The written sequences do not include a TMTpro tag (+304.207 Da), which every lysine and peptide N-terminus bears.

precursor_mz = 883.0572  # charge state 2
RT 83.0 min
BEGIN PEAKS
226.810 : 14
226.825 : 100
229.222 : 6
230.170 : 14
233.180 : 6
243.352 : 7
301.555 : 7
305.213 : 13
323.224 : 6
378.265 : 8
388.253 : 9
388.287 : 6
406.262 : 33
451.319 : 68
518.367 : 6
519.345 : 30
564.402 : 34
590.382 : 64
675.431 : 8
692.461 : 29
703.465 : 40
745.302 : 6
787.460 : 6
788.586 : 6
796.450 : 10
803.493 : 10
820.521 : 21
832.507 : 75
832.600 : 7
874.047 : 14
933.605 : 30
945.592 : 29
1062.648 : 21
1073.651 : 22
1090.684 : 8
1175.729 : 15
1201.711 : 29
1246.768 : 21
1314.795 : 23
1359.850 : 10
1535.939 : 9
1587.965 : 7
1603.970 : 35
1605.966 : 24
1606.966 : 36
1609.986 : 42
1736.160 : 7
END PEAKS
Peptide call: TIALELQQLK
Confidence in the match: very high
Chemical formula: C68[13C]14H143N15[15N]4O22; Mass error: -0.4 ppm; Explained intensity: 63%; Bonds covered: 9 of 9; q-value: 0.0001; Measured neutral mass: 1764.100 Da
Peak labels:
451.32: y1+
564.40: y2+
692.46: y3+
820.52: y4+
933.61: y5+
1062.65: y6+
1175.73: y7+
1246.77: y8+
1359.85: y9+
406.26: b1+
519.35: b2+
590.38: b3+
703.47: b4+
832.51: b5+
945.59: b6+
1073.65: b7+
1201.71: b8+
1314.80: b9+
675.43: y3-NH3+
803.49: y4-NH3+
378.27: a1+
874.05: precursor-H2O++
305.21: whole tag

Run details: For digestion, trypsin was used. MS/MS acquired on Orbitrap Fusion Lumos.